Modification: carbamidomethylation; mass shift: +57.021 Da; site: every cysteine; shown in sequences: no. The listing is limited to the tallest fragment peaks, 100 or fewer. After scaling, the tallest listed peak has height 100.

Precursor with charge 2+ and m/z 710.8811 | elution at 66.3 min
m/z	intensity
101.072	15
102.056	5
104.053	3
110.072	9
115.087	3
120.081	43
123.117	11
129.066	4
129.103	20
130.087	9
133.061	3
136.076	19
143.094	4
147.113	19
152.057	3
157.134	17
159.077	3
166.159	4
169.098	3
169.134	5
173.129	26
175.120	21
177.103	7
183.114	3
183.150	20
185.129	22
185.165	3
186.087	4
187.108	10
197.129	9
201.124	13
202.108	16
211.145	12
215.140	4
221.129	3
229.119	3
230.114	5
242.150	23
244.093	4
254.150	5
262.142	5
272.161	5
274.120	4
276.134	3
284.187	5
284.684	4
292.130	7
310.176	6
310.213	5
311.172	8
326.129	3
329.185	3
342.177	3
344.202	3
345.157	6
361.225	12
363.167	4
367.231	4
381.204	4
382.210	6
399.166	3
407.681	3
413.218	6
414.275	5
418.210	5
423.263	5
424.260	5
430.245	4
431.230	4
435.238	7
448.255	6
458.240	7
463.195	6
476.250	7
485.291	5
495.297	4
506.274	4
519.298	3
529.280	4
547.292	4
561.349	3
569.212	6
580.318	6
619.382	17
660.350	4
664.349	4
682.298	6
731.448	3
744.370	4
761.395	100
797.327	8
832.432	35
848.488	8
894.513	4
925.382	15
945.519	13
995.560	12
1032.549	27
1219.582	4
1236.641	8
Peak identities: 175.12 [y1], 435.24 [y3], 506.27 [y4], 664.35 [y6], 761.40 [y7], 381.20 [y7++], 832.43 [y8], 945.52 [y9], 1032.55 [y10], 1236.64 [y12], 185.13 [b2], 242.15 [b3], 476.25 [b5], 418.21 [y3-NH3], 744.37 [y7-NH3], 458.24 [b5-H2O], 157.13 [a2], 448.26 [a5], 101.07 [AG-CO internal], 129.07 [AG internal], 159.08 [GT internal], 169.10 [AP internal], 173.13 [SL-CO internal], 183.11 [SL-H2O internal], 201.12 [SL internal], 230.11 [GTA internal], 254.15 [SLA-H2O internal], 272.16 [SLA internal], 274.12 [GFS-H2O internal], 276.13 [AGF internal], 292.13 [GFS internal], 363.17 [AGFS internal], 120.08 [imm. F], 136.08 [imm. Y]
Best candidate: LAGFSLAPGTAPYR (secure)
Calculated mass: 1419.7510 Da; Error: -2.4 ppm; Explained intensity: 53%; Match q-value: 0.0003; Source protein: Eukaryotic translation initiation factor 2A (EIF2A, D8LC24); Measured neutral mass: 1419.748 Da; Stretches of unproven order: L1-A2, G9-T10, P12-Y13

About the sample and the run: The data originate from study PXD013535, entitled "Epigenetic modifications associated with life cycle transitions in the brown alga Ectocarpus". Source species: Ectocarpus siliculosus. The proteins had been digested by trypsin. Acquisition details: instrument Q Exactive HF-X, fragmentation HCD.